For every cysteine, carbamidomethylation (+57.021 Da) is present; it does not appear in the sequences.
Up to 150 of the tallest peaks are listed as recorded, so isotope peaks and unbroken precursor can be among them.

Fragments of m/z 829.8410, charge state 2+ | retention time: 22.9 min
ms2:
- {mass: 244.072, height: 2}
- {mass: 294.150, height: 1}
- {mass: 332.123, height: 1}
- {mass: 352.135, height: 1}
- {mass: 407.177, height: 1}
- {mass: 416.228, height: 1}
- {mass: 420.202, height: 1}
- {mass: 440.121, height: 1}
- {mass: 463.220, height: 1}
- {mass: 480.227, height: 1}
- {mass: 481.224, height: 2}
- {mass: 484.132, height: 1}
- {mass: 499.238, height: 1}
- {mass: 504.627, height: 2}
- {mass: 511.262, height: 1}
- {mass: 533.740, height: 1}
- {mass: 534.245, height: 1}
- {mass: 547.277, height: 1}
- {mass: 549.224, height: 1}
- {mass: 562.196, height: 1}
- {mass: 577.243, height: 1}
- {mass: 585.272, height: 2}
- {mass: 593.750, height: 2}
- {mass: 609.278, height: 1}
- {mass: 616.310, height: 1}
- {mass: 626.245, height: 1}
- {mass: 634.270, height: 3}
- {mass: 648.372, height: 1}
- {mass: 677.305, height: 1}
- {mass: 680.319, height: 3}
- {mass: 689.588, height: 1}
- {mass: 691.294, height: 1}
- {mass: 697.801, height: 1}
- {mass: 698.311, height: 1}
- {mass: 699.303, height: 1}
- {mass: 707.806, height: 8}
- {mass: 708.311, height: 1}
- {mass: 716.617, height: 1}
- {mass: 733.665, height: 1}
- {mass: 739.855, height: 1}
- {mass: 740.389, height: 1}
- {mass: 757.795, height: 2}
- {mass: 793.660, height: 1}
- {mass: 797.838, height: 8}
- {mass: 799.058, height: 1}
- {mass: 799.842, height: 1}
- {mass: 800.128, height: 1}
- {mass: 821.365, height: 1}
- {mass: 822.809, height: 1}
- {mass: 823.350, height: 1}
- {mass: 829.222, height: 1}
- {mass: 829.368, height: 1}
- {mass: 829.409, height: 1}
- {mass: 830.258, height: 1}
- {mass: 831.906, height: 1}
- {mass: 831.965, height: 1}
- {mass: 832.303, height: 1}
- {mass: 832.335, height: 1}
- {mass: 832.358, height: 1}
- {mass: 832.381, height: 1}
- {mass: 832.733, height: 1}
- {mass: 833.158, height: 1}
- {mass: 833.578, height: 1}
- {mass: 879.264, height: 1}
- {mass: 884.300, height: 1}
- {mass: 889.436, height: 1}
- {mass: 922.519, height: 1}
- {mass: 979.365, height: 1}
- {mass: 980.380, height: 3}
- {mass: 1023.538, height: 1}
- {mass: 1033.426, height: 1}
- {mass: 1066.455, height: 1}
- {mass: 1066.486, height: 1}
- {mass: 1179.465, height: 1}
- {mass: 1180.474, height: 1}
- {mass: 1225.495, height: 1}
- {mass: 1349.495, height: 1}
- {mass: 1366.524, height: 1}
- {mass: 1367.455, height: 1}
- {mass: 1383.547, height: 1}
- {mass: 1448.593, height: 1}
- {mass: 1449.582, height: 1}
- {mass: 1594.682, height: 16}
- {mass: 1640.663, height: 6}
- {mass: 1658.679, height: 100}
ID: EDFSDRNDAEWM(ox)K (strong)
Elemental formula: C69H99N19O27S
Theoretical neutral mass: 1657.6679 Da
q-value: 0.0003
From protein: Succinate dehydrogenase flavoprotein subunit (CCNA_03642, A0A0H3CCQ9)
Position in protein: 544-556
Taxon: Caulobacter vibrioides
Precursor neutral mass: 1657.667 Da
Residues whose order the peaks leave open: E1-D2, S4-D8, M12-K13
Fragment matches:
1658.679: parent
707.806: y11 2+
634.270: y10 2+
680.319: y5
708.311: y11 2+ iso1
616.310: y5-CH4SO
1179.465: b10
609.278: y4
294.150: y2
1448.593: b12-CH4SO
979.365: b8
699.303: y11-NH3 2+
1180.474: b10 iso1
480.227: y3

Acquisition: In terms of species, the sample is from Caulobacter vibrioides NA1000. Sample conditions: strain: NA1000; material: whole cells. Proteolytic enzyme: trypsin. The data come from timsTOF Pro.